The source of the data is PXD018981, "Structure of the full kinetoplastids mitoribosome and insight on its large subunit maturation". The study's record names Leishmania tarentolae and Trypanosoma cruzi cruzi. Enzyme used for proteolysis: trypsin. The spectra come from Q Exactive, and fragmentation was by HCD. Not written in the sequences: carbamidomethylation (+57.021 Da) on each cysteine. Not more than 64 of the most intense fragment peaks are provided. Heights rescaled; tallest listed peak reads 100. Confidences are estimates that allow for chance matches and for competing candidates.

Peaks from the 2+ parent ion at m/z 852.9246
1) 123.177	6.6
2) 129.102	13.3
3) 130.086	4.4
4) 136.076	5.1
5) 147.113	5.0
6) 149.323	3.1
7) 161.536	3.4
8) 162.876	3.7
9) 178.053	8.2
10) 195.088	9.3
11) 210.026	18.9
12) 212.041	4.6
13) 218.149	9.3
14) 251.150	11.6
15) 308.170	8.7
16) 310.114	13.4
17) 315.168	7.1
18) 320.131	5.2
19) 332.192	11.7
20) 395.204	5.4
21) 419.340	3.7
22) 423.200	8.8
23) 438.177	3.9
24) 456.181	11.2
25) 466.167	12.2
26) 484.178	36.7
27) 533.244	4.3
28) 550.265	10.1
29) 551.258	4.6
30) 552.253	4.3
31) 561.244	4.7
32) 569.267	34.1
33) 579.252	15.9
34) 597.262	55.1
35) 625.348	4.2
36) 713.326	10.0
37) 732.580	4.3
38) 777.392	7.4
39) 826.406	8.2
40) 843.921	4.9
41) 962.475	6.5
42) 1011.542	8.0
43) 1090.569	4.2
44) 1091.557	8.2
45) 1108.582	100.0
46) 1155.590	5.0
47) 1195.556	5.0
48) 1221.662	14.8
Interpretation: SSN[Deamidated]GHLPGKIYSMNAK [fairly confident]
Elemental formula: C73H117N21O24S; Theoretical neutral mass: 1703.8301 Da; Precursor error: +2.7 ppm; Intensity explained: 78%; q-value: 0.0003; Observed mass: 1703.835 Da
Annotated peaks:
1) 123.177	6.6 [none]
2) 129.102	13.3 [y1-H2O+]
3) 130.086	4.4 [y1-NH3+]
4) 136.076	5.1 [immonium Y]
5) 147.113	5.0 [y1+]
6) 149.323	3.1 [none]
7) 161.536	3.4 [none]
8) 162.876	3.7 [none]
9) 178.053	8.2 [none]
10) 195.088	9.3 [internal-GH]
11) 210.026	18.9 [none]
12) 212.041	4.6 [none]
13) 218.149	9.3 [y2+]
14) 251.150	11.6 [internal-HL]
15) 308.170	8.7 [internal-GHL]
16) 310.114	13.4 [internal-N[Deamidated]GH]
17) 315.168	7.1 [y3-NH3+]
18) 320.131	5.2 [none]
19) 332.192	11.7 [y3+]
20) 395.204	5.4 [none]
21) 419.340	3.7 [none]
22) 423.200	8.8 [internal-N[Deamidated]GHL]
23) 438.177	3.9 [none]
24) 456.181	11.2 [a5+]
25) 466.167	12.2 [b5-H2O+]
26) 484.178	36.7 [b5+]
27) 533.244	4.3 [y5-NH3+]
28) 550.265	10.1 [y5+]
29) 551.258	4.6 [none]
30) 552.253	4.3 [none]
31) 561.244	4.7 [none]
32) 569.267	34.1 [a6+]
33) 579.252	15.9 [b6-H2O+]
34) 597.262	55.1 [b6+]
35) 625.348	4.2 [none]
36) 713.326	10.0 [y6+]
37) 732.580	4.3 [none]
38) 777.392	7.4 [none]
39) 826.406	8.2 [y7+]
40) 843.921	4.9 [precursor-H2O++]
41) 962.475	6.5 [none]
42) 1011.542	8.0 [none]
43) 1090.569	4.2 [y10-H2O+]
44) 1091.557	8.2 [y10-NH3+]
45) 1108.582	100.0 [y10+]
46) 1155.590	5.0 [none]
47) 1195.556	5.0 [none]
48) 1221.662	14.8 [y11+]